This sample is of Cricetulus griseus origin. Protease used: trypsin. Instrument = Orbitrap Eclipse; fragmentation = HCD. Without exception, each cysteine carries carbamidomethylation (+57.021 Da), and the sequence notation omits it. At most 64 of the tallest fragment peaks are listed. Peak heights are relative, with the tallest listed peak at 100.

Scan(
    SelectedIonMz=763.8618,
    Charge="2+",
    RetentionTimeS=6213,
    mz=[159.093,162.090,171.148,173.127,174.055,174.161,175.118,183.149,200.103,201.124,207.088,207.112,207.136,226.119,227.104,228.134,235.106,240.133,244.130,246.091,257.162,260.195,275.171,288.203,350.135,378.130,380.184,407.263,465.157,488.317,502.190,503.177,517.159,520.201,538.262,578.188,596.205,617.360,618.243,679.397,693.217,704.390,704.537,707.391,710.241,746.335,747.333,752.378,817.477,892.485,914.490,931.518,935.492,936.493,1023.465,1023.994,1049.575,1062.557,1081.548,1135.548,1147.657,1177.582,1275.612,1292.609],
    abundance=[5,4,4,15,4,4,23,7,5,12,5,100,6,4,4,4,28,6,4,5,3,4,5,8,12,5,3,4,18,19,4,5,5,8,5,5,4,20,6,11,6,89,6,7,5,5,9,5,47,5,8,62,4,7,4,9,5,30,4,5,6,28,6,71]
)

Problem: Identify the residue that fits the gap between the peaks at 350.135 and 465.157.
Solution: The two peaks differ by 115.022; this matches aspartate (D), residue mass 115.027.

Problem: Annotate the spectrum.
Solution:
mz,ion
173.127,int. LS-CO
175.118,y1
201.124,int. LS
207.112,a2
228.134,int. NL
235.106,b2
246.091,int. MN
288.203,y2
350.135,b3
378.130,int. FDD
465.157,b4
488.317,y4
578.188,b5-H2O
596.205,b5
617.360,y5
693.217,b6-NH3
704.390,y6
710.241,b6
817.477,y7
914.490,y8-NH3
931.518,y8
1062.557,y9
1177.582,y10
1292.609,y11

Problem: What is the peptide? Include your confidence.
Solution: SFDDMNLSESLLR - secure, 99%

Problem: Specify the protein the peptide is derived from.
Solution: RNA helicase (LOC100769812, A0A8C2LSK1), residues 33 to 45 (not unique: other genes encoding it, 1).

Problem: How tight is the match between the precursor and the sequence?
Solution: Calculation gives m/z 763.8614, hence an error of +0.5 ppm.

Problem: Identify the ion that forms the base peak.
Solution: The identity of the m/z 207.112 peak is a2: the first 2 residues (SF), charge 1+, minus CO.